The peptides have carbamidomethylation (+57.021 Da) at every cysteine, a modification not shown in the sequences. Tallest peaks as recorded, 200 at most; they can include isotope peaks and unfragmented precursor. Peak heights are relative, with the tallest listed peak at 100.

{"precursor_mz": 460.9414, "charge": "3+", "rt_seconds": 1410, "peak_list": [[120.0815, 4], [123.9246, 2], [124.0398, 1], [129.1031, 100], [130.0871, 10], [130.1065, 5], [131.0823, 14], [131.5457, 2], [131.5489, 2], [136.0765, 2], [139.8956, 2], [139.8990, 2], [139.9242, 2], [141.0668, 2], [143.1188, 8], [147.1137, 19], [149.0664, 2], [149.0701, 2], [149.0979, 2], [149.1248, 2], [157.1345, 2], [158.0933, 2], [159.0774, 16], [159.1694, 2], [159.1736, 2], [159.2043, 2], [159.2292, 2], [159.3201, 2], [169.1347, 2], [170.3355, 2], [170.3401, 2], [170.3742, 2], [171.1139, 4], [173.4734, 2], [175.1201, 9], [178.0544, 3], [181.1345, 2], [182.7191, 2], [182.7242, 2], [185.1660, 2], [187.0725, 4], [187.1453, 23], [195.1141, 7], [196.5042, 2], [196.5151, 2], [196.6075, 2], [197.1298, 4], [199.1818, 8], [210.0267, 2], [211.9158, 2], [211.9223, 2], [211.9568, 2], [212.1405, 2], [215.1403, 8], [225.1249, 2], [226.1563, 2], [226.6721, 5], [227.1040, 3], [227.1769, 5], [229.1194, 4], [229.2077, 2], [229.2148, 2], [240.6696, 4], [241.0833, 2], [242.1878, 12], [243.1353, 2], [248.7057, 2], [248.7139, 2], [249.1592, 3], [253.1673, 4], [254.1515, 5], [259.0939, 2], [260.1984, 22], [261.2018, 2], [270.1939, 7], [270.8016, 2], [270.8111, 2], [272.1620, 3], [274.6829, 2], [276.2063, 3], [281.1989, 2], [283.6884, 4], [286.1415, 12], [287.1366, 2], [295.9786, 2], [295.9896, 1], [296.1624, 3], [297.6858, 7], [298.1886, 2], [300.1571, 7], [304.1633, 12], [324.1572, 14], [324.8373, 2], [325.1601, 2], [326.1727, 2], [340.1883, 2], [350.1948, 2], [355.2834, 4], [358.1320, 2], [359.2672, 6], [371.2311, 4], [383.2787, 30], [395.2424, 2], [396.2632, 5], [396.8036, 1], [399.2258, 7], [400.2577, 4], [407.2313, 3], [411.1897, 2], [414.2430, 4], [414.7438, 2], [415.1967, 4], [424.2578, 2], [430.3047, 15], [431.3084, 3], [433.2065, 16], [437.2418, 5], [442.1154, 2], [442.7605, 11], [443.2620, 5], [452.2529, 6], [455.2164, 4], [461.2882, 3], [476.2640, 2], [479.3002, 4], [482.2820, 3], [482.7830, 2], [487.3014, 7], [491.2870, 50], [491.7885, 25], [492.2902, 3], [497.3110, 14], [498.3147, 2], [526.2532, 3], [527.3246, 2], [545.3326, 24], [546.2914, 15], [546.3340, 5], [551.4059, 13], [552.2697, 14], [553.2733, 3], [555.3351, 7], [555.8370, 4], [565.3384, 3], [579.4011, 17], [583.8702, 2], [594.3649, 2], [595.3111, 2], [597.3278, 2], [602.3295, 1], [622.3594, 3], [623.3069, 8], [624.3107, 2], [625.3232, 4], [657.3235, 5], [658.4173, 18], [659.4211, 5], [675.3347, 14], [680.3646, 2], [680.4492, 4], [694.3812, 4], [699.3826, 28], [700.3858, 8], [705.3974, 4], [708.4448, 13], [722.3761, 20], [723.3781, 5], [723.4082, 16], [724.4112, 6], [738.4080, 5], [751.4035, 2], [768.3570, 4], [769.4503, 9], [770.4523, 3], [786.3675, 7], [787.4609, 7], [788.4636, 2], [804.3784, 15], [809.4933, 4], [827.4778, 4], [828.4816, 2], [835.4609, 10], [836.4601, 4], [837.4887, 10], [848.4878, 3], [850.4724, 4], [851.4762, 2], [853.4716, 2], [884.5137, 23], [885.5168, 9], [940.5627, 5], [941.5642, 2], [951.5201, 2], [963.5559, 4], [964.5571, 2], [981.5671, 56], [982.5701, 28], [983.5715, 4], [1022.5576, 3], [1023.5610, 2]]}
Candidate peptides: {"TGLKPPELDAVIK": 0.99}
PTMs: none
Elemental formula: C63H109N15O19
Error: -0.0 ppm
Share of listed intensity explained: 56%
Cleavages seen: 11 of 12
Protein match: D-3-phosphoglycerate dehydrogenase (serA, Q1PZY1)
Organism: Kuenenia stuttgartiensis
Measured neutral mass: 1379.802 Da
Residues whose order the peaks leave open: T1-G2
Annotation: 129.1031 [y1-H2O]; 130.0871 [y1-NH3]; 130.1065 [y1-H2O 13C]; 131.0823 [a2]; 141.0668 [b2-H2O]; 147.1137 [y1]; 159.0774 [b2]; 242.1878 [y2-H2O]; 249.1592 [b5²⁺]; 254.1515 [b3-H2O]; 260.1984 [y2]; 261.2018 [y2 13C]; 272.1620 [b3]; 286.1415 [int. DAV]; 297.6858 [b6²⁺]; 298.1886 [b6²⁺ 13C]; 300.1571 [int. LDA]; 324.1572 [int. PPE]; 325.1601 [int. PPE 13C]; 340.1883 [int. PEL]; 359.2672 [y3]; 396.2632 [int. GLKP]; 399.2258 [int. LDAV]; 400.2577 [b4]; 430.3047 [y4]; 431.3084 [y4 13C]; 437.2418 [int. PPEL]; 442.7605 [y8²⁺]; 443.2620 [y8²⁺ 13C]; 452.2529 [int. KPPE]; 455.2164 [int. PELD]; 476.2640 [b9²⁺]; 479.3002 [b5-H2O]; 482.2820 [y9-H2O²⁺]; 482.7830 [y9-H2O²⁺ 13C]; 491.2870 [y9²⁺]; 491.7885 [y9²⁺ 13C]; 492.2902 [y9²⁺ 13C2]; 497.3110 [b5]; 498.3147 [b5 13C]; 526.2532 [int. PELDA]; 527.3246 [y5-H2O]; 545.3326 [y5]; 546.3340 [y5 13C]; 552.2697 [int. PPELD]; 553.2733 [int. PPELD 13C]; 555.3351 [y10²⁺]; 555.8370 [y10²⁺ 13C]; 594.3649 [b6]; 623.3069 [int. PPELDA]; 624.3107 [int. PPELDA 13C]; 625.3232 [int. PELDAV]; 658.4173 [y6]; 659.4211 [y6 13C]; 705.3974 [b7-H2O]; 723.4082 [b7]; 724.4112 [b7 13C]; 769.4503 [y7-H2O]; 770.4523 [y7-H2O 13C]; 787.4609 [y7]; 788.4636 [y7 13C]; 884.5137 [y8]; 885.5168 [y8 13C]; 951.5201 [b9]; 963.5559 [y9-H2O]; 964.5571 [y9-H2O 13C]; 981.5671 [y9]; 982.5701 [y9 13C]; 983.5715 [y9 13C2]; 1022.5576 [b10]; 1023.5610 [b10 13C]

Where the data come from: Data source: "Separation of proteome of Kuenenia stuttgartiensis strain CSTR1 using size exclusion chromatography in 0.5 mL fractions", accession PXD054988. Origin (species): Candidatus Kuenenia stuttgartensis. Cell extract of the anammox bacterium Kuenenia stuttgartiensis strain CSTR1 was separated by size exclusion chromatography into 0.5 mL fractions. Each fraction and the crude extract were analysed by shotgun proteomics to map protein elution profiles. Sample details: run type: fraction series; strain: CSTR1; material: cell extract; extract: size exclusion fraction F17 (0.5 mL); fraction: F17. Proteolysis was carried out with trypsin. Instrument used: Orbitrap Fusion. Fragmentation used: HCD.